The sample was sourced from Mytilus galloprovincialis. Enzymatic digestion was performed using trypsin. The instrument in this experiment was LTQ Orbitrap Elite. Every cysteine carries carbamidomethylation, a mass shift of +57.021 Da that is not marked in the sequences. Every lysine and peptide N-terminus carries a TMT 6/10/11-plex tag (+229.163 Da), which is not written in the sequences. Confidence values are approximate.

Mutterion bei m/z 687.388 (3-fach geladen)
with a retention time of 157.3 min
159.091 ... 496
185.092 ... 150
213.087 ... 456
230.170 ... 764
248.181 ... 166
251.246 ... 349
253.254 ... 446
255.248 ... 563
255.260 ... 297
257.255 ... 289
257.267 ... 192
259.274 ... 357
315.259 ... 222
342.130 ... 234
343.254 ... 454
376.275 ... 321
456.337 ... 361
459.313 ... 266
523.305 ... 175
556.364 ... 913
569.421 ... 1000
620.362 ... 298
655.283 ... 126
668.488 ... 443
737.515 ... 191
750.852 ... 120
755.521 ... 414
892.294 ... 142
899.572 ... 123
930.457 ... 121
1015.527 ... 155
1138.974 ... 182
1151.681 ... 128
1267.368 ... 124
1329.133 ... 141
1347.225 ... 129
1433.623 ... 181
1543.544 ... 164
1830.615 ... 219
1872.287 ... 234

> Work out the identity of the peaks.
b3: 569.421
y3-CH4SO: 556.364
cleaved tag: 230.170
imm(W): 159.091
b1: 343.254
b4: 668.488
b5: 755.521
b2: 456.337
y1: 376.275
y3: 620.362
y2-CH4SO: 459.313
int PDE: 342.130
a1: 315.259
b5-H2O: 737.515
y2: 523.305

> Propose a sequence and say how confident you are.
{"IILVSWSPDEAPM[+15.9949]K": 0.99}

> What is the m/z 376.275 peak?
Peak m/z 376.275 -> y1: the last residue (K), charge 1+.